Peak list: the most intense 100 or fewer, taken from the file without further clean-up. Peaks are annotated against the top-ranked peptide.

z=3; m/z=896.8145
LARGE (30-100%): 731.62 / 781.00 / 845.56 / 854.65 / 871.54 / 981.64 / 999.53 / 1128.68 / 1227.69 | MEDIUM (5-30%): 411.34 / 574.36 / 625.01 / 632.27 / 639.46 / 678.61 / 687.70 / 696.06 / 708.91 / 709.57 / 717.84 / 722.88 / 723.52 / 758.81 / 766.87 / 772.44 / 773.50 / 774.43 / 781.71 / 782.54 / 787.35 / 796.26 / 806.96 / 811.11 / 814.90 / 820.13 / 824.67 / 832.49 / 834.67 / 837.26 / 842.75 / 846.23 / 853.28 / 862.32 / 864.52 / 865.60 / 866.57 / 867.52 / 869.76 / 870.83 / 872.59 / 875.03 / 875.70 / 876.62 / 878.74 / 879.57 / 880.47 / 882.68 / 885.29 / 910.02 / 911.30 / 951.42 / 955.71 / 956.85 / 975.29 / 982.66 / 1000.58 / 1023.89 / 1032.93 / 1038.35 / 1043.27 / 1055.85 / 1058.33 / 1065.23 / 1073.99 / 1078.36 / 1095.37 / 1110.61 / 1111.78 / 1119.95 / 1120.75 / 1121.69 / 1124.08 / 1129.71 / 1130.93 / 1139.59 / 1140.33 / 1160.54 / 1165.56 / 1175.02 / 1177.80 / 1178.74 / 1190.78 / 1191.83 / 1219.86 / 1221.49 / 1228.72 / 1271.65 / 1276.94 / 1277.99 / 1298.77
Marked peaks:
411.34	y3 +YTK
574.36	y4 +Y
774.43	y6 +EA
871.54	y7 +P
999.53	y8 +Q
1128.68	y9 +E
1227.69	y10 +V
1298.77	y11 +A
854.65	y15^2
911.30	y16^2 +L
975.29	y17^2 +K
981.64	b9
1177.80	b11 +PV
1276.94	b12 +V
696.06	b13^2 +N
731.62	b14^2 +A
781.00	b15^2 +V
845.56	b16^2 +E
1058.33	b20^2
1221.49	b22^2 +YY
1271.65	b23^2 +T
1110.61	y9-18
872.59	y7 M+1
982.66	b9 M+1
1000.58	y8 M+1
1111.78	y9-18 M+1
1129.71	y9 M+1
1228.72	y10 M+1
1277.99	b12 M+1
First choice: (+57.02)-LGLGNIDKLPVVNAVEQPEAYYTK - 45% / another sequence or form - 55%
Observed mass: 2687.422 Da

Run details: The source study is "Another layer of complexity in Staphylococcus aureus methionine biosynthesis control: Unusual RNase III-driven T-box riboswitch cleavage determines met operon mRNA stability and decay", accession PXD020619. Species sampled: Staphylococcus aureus subsp. aureus str. Newman. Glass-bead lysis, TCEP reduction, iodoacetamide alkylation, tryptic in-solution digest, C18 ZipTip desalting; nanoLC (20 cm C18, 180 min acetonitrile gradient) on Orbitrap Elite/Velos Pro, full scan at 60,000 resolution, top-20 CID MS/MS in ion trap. Recorded for this sample: strain: Newman; material: cells; medium: chemically defined medium without methionine; treatment: methionine addition after methionine deprivation; dose: 10 mM methionine; time: 60 min after methionine addition; method: Orbitrap Elite, label-free. Proteins were proteolysed with trypsin. Frag. method: CID. The fragment scans are low resolution (about ±0.5 m/z).